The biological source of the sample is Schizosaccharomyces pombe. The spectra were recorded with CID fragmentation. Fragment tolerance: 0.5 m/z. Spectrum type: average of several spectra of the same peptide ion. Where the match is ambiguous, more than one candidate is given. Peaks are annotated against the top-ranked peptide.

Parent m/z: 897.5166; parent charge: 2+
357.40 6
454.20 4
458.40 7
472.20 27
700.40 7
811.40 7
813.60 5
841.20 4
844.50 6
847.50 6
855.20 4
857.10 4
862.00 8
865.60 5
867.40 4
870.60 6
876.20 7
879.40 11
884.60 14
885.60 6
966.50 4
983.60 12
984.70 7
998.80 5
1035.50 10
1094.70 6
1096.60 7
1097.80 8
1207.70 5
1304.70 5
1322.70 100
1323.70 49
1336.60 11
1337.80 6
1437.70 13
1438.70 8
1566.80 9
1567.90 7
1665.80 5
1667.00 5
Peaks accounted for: y(4) at 458.40 | y(6) +LE at 700.40 | y(7) +L at 813.60 | y(8) +A at 884.60 | y(9) +V at 983.60 | y(10) +I at 1096.60 | y(12) +PE at 1322.70 | y(14) +ED at 1566.80 | y(15) +V at 1665.80 | b(4) at 472.20 | b(7) +PEI at 811.40 | b(10) +VAL at 1094.70 | b(12) +LE at 1336.60 | y(8)-NH3 at 867.40 | y(9)-NH3 at 966.50 | y(12)-H2O at 1304.70 | b(4)-H2O at 454.20 | y(13) or b(13) at 1437.70 | y(8) isotope at 885.60 | y(9) isotope at 984.70 | y(12) isotope at 1323.70 | y(14) isotope at 1567.90 | y(15) isotope at 1667.00
Proposed peptide: KVEDPEIVALLETPIK (confidence 0.99)
Modified residues: none
Calculated monoisotopic mass: 1793.0186 Da
Intensity explained: 74%
Cleavages seen: 9 of 15
Source protein: Curved DNA-binding protein (cdb4, Q09184)